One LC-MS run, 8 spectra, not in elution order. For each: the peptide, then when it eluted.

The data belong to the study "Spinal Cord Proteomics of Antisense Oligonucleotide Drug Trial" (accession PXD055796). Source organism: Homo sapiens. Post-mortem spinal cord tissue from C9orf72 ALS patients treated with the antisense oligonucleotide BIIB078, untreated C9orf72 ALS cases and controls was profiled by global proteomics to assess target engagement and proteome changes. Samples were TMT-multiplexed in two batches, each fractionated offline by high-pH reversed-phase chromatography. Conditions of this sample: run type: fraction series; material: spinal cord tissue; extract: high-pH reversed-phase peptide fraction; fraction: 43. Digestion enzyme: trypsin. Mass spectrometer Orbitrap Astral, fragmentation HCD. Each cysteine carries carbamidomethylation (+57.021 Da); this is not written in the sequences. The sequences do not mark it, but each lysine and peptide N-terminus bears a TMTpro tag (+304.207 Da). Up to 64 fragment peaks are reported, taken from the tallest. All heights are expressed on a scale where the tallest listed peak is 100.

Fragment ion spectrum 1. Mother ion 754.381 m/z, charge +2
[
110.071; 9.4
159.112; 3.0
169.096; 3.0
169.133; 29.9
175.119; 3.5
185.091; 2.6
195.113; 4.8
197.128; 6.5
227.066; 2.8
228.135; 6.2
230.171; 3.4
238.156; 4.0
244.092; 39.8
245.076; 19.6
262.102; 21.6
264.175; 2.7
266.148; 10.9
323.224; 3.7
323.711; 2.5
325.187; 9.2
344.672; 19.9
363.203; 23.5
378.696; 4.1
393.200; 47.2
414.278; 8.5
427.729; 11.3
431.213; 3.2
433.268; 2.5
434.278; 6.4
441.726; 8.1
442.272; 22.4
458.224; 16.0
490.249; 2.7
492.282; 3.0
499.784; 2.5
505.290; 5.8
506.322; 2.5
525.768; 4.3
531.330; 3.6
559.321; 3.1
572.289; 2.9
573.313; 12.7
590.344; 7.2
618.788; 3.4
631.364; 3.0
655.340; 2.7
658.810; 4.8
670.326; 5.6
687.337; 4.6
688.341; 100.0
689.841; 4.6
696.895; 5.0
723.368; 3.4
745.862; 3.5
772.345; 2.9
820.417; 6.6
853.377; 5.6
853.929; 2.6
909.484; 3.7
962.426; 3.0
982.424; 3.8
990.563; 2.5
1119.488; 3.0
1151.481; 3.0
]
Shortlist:
- HMDPPPAPVQD [near certain]
Interpreted peaks:
- immonium H, 110.071
- internal PA, 169.096
- internal PV-CO, 169.133
- internal PP, 195.113
- internal PV, 197.128
- internal VQ, 228.135
- y2-H2O, 244.092
- y2-NH3, 245.076
- y2, 262.102
- internal PPA, 266.148
- internal PVQ, 325.187
- internal PPPA, 363.203
- a1, 414.278
- b5^2+, 441.726
- b1, 442.272
- y4, 458.224
- b6^2+, 490.249
- b7^2+, 525.768
- internal PPPAPV, 559.321
- b2, 573.313
- b3-H2O, 670.326
- b3, 688.341
- y7, 723.368
- p-NH3^2+, 745.862
- y8, 820.417
RT (min): 3.1

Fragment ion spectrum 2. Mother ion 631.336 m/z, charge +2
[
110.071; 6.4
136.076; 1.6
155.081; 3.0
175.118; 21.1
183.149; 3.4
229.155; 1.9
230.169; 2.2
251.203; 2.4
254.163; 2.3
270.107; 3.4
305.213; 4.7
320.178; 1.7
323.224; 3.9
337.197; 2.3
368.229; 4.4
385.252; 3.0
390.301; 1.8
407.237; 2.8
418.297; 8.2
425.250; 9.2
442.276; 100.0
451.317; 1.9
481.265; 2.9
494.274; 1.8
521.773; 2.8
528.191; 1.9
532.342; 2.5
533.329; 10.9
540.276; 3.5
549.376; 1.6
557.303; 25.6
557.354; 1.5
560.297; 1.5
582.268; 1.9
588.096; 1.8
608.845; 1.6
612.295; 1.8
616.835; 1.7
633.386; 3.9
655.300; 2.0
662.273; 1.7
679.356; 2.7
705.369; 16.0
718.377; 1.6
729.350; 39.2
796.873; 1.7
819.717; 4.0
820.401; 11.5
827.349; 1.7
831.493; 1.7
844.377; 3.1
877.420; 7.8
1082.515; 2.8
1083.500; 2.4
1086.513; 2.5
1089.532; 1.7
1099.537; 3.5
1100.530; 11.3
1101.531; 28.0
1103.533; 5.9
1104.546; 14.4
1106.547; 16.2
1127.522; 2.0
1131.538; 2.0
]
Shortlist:
- LDGDDGPLR [near certain]
Interpreted peaks:
- internal GP, 155.081
- y1, 175.118
- internal DGP, 270.107
- cleaved tag, 305.213
- y3-NH3, 368.229
- y3, 385.252
- a1, 390.301
- b1, 418.297
- y4-NH3, 425.250
- y4, 442.276
- b2, 533.329
- y5-NH3, 540.276
- y5, 557.303
- y6-NH3, 655.300
- b4, 705.369
- y7, 729.350
- b5, 820.401
- y8-NH3, 827.349
- y8, 844.377
- b6, 877.420
RT (min): 3.9

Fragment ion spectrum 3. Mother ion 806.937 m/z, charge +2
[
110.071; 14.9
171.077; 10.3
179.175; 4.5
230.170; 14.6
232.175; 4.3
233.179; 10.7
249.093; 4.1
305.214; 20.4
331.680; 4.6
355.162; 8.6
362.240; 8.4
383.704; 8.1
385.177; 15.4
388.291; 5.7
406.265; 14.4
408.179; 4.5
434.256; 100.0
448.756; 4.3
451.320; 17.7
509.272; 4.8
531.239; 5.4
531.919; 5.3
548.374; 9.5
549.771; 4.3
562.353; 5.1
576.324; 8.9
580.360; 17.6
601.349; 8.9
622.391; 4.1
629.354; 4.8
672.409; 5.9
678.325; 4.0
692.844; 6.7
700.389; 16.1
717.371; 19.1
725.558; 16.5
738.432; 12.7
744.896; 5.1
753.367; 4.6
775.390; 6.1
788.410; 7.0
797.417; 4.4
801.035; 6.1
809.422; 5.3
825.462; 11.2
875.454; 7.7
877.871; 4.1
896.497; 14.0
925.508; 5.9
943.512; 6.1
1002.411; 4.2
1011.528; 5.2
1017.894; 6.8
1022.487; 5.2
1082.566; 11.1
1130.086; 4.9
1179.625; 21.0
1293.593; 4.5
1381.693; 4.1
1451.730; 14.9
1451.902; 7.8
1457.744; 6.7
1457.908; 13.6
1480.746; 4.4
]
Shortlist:
- EPADASGTEK [near certain]
Interpreted peaks:
- cleaved tag, 305.214
- internal PADA, 355.162
- a1, 406.265
- b1, 434.256
- y6^2+, 448.756
- y1, 451.320
- y2-H2O, 562.353
- y2, 580.360
- b4, 717.371
- y4, 738.432
- b5, 788.410
- y5, 825.462
- b6, 875.454
- y6, 896.497
- y7, 1011.528
- y8, 1082.566
- y9, 1179.625
RT (min): 1.8

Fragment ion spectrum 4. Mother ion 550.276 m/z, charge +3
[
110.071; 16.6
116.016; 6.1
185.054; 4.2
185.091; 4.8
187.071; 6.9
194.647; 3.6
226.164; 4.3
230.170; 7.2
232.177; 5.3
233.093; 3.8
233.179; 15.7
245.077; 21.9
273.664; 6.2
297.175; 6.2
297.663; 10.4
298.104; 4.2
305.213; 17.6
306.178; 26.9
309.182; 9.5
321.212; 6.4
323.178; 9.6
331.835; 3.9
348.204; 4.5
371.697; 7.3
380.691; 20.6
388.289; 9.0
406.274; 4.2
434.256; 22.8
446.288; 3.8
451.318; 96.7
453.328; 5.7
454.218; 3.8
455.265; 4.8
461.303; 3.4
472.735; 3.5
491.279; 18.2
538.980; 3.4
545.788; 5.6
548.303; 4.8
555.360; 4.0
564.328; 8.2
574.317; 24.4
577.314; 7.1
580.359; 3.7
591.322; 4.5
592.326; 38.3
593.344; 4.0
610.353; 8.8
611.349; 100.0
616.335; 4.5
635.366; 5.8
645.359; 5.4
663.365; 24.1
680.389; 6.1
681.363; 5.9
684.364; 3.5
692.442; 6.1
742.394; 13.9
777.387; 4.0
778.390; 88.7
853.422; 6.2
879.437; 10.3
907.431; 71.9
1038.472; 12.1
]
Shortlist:
- EGTADEMCK [near certain]
Interpreted peaks:
- internal AD, 187.071
- y1^2+, 226.164
- internal DE, 245.077
- y2-NH3^2+, 297.663
- cleaved tag, 305.213
- y2^2+, 306.178
- y3^2+, 371.697
- b1, 434.256
- y1, 451.318
- b2, 491.279
- a3, 564.328
- b3-H2O, 574.317
- b3, 592.326
- y2-H2O, 593.344
- y2, 611.349
- a4, 635.366
- b4-H2O, 645.359
- b4, 663.365
- y3, 742.394
- b5, 778.390
- y4-H2O, 853.422
- a6, 879.437
- b6, 907.431
- b7, 1038.472
RT (min): 2.3

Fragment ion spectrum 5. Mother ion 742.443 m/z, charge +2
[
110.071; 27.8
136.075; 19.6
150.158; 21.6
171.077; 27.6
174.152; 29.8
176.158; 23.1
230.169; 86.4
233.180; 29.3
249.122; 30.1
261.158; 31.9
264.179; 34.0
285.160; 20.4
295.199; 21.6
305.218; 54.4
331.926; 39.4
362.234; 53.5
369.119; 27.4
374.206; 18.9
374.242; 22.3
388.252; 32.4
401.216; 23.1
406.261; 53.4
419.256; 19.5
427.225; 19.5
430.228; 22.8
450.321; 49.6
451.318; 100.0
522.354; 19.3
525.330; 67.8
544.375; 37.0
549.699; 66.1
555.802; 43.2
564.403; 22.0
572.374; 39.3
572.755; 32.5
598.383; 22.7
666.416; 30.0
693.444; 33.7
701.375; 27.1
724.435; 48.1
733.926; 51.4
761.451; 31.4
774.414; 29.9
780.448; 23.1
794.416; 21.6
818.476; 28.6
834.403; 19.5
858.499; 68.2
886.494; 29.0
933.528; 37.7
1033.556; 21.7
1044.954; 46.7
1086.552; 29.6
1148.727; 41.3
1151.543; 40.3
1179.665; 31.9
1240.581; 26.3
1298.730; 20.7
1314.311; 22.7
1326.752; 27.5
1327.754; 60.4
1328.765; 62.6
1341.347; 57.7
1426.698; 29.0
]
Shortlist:
- TFLGYFK [very likely]
Interpreted peaks:
- immonium Y, 136.075
- b1, 406.261
- y1, 451.318
- a2, 525.330
- y2, 598.383
- b3, 666.416
- p-NH3^2+, 733.926
- y3, 761.451
- y4, 818.476
- a5, 858.499
- b5, 886.494
- b6, 1033.556
RT (min): 11.1

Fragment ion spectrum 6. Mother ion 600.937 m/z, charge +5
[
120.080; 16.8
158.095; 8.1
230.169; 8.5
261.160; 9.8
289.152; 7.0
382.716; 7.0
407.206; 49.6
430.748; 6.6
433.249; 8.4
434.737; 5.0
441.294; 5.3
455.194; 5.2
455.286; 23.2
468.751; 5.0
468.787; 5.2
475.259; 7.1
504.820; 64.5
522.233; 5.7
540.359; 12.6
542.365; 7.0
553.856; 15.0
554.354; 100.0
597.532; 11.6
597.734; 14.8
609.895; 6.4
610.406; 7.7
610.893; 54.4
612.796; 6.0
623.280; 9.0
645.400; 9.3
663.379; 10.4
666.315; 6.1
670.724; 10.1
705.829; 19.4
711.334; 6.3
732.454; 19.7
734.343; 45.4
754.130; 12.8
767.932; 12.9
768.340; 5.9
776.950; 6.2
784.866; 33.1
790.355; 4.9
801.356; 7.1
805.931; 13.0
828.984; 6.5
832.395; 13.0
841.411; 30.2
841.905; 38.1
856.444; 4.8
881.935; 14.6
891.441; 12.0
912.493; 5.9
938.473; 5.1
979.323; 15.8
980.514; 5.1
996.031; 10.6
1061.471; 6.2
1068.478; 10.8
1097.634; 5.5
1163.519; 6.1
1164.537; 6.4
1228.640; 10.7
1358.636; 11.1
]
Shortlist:
- KGDVVIVLTGWRPGSGFTN[Deamidated]TMR [near certain]
Interpreted peaks:
- immonium F, 120.080
- y1-NH3, 158.095
- y3, 407.206
- b3^2+, 455.286
- b4^2+, 504.820
- y4, 522.233
- b5^2+, 554.354
- p-NH3^5+, 597.532
- p-NH3^5+ isotope, 597.734
- b6^2+, 610.893
- y11^2+, 612.796
- y5, 623.280
- y12^2+, 705.829
- y13^2+, 734.343
- y14^2+, 784.866
- y15-H2O^2+, 832.395
- y15^2+, 841.411
- y16-H2O^2+, 881.935
- y17-H2O^2+, 938.473
- y10, 1068.478
RT (min): 11.8

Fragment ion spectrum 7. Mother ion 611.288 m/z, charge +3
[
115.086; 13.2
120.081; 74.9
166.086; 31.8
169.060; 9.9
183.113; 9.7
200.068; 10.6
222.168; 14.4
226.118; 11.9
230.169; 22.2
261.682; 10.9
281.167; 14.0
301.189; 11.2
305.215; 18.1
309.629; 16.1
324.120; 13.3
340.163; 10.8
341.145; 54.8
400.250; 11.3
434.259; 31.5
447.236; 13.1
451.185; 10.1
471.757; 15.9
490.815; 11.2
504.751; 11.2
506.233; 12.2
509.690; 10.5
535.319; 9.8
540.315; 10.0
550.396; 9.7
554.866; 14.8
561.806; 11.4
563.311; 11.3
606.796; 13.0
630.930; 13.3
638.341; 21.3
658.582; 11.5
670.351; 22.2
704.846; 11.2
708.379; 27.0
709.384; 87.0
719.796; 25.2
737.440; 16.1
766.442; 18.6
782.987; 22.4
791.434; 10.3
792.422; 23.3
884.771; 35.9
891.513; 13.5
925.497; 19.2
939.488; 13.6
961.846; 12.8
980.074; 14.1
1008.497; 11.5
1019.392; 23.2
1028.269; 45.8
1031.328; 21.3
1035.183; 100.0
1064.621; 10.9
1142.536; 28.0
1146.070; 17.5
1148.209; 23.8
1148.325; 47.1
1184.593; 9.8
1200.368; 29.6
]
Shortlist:
- EFGATECINPQDF [near certain]
Interpreted peaks:
- immonium F, 120.081
- y1, 166.086
- cleaved tag, 305.215
- internal NPQ, 340.163
- internal PQD, 341.145
- b1, 434.259
- y4, 506.233
- b2-H2O, 563.311
- b3, 638.341
- b4, 709.384
- b5-H2O, 792.422
- b6, 939.488
RT (min): 10.9

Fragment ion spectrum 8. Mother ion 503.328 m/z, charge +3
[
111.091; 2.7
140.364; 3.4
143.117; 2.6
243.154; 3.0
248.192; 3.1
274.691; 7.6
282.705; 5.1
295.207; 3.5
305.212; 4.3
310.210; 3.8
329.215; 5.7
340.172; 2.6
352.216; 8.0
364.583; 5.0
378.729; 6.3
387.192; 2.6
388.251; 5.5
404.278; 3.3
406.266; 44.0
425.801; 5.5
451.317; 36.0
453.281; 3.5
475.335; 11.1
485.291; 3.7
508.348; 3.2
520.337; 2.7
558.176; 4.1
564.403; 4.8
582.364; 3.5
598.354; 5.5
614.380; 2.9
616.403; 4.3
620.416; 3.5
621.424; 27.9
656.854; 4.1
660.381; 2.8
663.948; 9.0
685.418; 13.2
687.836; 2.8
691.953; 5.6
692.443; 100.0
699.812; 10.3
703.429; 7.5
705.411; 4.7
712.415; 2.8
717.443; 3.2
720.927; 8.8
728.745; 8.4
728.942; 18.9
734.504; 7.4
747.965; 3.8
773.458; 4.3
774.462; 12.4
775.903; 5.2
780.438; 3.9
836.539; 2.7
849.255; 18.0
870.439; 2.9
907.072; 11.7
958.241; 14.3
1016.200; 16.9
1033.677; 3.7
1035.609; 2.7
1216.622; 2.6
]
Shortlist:
- TPLSALGLK [near certain]
Interpreted peaks:
- y2^2+, 282.705
- cleaved tag, 305.212
- b1, 406.266
- y1, 451.317
- y2, 564.403
- b3, 616.403
- y3, 621.424
- b4-H2O, 685.418
- b4, 703.429
- y4, 734.504
- b5, 774.462
RT (min): 10.6